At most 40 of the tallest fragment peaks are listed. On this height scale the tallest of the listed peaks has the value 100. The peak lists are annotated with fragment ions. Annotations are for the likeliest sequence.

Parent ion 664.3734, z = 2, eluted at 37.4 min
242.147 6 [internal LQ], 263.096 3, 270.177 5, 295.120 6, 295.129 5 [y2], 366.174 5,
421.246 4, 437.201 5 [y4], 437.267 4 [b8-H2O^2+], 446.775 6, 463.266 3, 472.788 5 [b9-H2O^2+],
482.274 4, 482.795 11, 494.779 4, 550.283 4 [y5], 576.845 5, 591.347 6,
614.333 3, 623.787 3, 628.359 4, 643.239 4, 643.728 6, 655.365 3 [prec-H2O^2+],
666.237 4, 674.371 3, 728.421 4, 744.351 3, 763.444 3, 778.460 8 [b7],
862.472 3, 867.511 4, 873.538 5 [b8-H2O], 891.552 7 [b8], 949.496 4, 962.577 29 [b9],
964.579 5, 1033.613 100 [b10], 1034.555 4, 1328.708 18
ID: KHAVLQTLAAFE, probability 60%
Measured neutral mass: 1326.732 Da

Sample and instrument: The sample was obtained from Caulobacter vibrioides NA1000. Sample details: strain: NA1000; medium: PYE. Proteins were digested with trypsin. The data come from timsTOF Pro.